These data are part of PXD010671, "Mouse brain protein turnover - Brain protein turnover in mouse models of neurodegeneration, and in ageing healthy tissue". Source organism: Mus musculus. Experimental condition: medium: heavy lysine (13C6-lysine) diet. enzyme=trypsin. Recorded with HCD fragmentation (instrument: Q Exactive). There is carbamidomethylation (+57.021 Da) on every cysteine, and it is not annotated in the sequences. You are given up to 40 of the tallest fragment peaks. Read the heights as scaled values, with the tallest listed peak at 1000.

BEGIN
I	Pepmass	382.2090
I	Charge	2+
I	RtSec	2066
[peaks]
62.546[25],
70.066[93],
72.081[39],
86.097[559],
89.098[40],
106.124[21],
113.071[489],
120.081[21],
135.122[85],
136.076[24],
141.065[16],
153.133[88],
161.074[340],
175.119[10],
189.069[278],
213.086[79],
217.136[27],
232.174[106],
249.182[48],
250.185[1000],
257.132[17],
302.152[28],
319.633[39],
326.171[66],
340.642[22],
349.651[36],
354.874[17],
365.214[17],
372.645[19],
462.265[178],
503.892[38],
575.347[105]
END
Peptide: GMLPDPK[Label:13C(6)]
ID confidence: very strong, 99%
Modified residues: a heavy SILAC label on K7; Chemical formula: C27[13C]6H56N8O10S; Calculated mass: 762.4041 Da; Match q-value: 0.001; Measured neutral mass: 762.403 Da; Order taken from the database: G1-M2
Peak labels: y2 (250.185), immonium L/I (86.097), a2 (161.074), b2 (189.069), y4 (462.265), y2-H2O (232.174), y5 (575.347), immonium P (70.066), y1 (153.133), y1-H2O (135.122), PD internal (213.086), LPD internal (326.171), b3 (302.152), y3 (365.214)